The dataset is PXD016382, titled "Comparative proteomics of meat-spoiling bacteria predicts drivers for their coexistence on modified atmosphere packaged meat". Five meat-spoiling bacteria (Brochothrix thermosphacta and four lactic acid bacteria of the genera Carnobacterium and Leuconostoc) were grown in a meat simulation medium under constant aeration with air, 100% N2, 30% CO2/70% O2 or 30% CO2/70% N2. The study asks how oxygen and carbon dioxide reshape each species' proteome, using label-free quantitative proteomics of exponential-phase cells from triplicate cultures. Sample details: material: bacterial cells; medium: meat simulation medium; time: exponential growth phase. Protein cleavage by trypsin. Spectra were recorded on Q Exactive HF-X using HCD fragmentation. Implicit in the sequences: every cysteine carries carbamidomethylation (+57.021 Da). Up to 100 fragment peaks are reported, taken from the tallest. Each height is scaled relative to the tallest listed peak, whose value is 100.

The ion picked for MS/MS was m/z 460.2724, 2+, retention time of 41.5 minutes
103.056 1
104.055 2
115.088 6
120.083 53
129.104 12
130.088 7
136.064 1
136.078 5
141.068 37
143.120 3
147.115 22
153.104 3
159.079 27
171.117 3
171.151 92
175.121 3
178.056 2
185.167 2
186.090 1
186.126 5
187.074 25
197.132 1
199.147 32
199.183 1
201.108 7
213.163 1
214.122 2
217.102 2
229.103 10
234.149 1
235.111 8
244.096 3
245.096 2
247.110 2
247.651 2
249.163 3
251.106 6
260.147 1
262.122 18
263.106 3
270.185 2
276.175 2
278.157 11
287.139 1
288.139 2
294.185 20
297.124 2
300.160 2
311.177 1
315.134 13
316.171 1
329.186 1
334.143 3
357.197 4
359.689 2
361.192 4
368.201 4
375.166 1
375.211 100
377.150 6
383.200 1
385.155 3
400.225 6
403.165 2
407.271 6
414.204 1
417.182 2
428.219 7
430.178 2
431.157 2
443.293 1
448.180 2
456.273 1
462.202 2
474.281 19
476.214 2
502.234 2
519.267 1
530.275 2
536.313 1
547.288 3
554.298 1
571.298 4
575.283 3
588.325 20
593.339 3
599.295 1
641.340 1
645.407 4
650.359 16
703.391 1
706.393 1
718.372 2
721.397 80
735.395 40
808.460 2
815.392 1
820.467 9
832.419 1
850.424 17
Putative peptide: VVAGGEIFK
Chance of being right: 99%
Mods: none; Intensity explained: 43%; Bond coverage: 8 of 8
Fragment matches: 120.083 immonium F; 129.104 y1-18; 130.088 y1-17; 147.115 y1; 171.151 a2; 186.090 internal AGG; 199.147 b2; 244.096 internal GGE; 260.147 y4-17(2+); 270.185 b3; 276.175 y2-18; 294.185 y2; 300.160 internal GEI; 315.134 internal AGGE; 407.271 y3; 536.313 y4; 593.339 y5; 650.359 y6; 703.391 y7-18; 721.397 y7; 820.467 y8
Another precursor seems to contribute: ADFNVPMK [z=2] - 187.074 b2; 278.157 y2; 334.143 b3; 375.211 y3; 474.281 y4; 588.325 y5; 735.395 y6; 850.424 y7